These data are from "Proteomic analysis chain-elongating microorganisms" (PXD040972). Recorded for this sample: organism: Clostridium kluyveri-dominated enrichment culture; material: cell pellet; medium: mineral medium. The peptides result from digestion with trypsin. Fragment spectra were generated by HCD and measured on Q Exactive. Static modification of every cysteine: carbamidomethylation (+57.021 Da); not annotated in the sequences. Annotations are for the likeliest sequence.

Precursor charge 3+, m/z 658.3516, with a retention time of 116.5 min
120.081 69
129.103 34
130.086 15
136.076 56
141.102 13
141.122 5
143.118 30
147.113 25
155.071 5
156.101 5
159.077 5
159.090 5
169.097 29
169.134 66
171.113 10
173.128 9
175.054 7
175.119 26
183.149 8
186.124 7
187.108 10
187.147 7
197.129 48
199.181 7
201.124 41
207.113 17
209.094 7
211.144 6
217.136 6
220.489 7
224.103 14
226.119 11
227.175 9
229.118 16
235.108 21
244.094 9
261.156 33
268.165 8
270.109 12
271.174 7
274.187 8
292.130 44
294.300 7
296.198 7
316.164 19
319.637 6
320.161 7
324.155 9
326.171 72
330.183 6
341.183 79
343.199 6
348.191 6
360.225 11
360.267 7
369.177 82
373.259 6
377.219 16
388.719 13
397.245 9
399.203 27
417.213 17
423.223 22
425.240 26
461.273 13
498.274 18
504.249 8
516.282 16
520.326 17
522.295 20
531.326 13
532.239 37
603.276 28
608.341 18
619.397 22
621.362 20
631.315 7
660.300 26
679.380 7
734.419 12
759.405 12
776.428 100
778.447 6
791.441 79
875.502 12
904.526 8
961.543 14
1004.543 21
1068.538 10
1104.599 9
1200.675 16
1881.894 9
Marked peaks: 120.081 -> immonium F, 129.103 -> y1-H2O, 130.086 -> y1-NH3, 136.076 -> immonium Y, 147.113 -> y1, 261.156 -> y2, 268.165 -> int. GLP, 270.109 -> b3, 292.130 -> int. YAG, 316.164 -> int. PAF, 320.161 -> int. AFT, 326.171 -> int. PVE, 330.183 -> int. FTV-H2O, 341.183 -> a4, 343.199 -> y3-NH3, 348.191 -> int. FTV, 360.225 -> y3, 369.177 -> b4, 388.719 -> y7++, 417.213 -> int. PAFT, 425.240 -> int. PVEV, 461.273 -> y4, 504.249 -> a5, 516.282 -> int. PAFTV, 522.295 -> int. PVEVP, 532.239 -> b5, 603.276 -> b6, 608.341 -> y5, 660.300 -> b7, 679.380 -> y6, 759.405 -> y7-NH3, 776.428 -> y7, 875.502 -> y8, 1004.543 -> y9, 1200.675 -> y11
What it could be:
1. (pyro)-QSAVYAGLPVEVPAFTVNK (99%)
Chemical formula: C92H141N21O27
Precursor error: +1.2 ppm
Share of listed intensity explained: 54%
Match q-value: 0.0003
Measured neutral mass: 1972.033 Da
Order not shown by the fragments: Q1-A3, P9-V10